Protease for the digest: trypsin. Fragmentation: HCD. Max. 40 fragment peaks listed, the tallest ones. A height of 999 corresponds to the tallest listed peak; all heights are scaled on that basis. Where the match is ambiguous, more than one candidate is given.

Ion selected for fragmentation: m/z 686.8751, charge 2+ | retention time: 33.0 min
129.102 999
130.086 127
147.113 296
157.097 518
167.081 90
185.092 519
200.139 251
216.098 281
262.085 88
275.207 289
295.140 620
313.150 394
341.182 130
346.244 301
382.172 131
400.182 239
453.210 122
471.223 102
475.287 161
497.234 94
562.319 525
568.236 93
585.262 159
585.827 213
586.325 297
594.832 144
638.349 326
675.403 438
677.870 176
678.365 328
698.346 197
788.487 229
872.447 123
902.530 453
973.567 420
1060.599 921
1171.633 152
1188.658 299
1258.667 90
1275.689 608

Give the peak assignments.
147.113 (y1) | 275.207 (y2) | 346.244 (y3) | 475.287 (y4) | 562.319 (y5) | 675.403 (y6) | 788.487 (y7) | 902.530 (y8) | 973.567 (y9) | 1060.599 (y10) | 1188.658 (y11) | 594.832 (y11^2+) | 1275.689 (y12) | 638.349 (y12^2+) | 185.092 (b2) | 313.150 (b3) | 400.182 (b4) | 471.223 (b5) | 585.262 (b6) | 698.346 (b7) | 129.102 (y1-H2O) | 130.086 (y1-NH3) | 1171.633 (y11-NH3) | 585.827 (y11-H2O^2+) | 586.325 (y11-NH3^2+) | 1258.667 (y12-NH3) | 167.081 (b2-H2O) | 295.140 (b3-H2O) | 382.172 (b4-H2O) | 453.210 (b5-H2O) | 568.236 (b6-NH3) | 157.097 (a2) | 677.870 (precursor-H2O^2+) | 678.365 (precursor-NH3^2+) | 200.139 (int(AK)) | 216.098 (int(SQ))

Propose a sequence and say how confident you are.
  PSQSANLLSEAKK 99%

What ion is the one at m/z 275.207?
The peak at m/z 275.207 is the ion y2, which here means the last 2 residues (KK), charge 1+.

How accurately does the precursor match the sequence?
From the calculated m/z, 686.8752, an error of -0.1 ppm follows.

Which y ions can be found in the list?
y1, y2, y3, y4, y5, y6, y7, y8, y9, y10, y11 and y12.

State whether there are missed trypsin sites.
No cut occurred after K12, so the count is 1.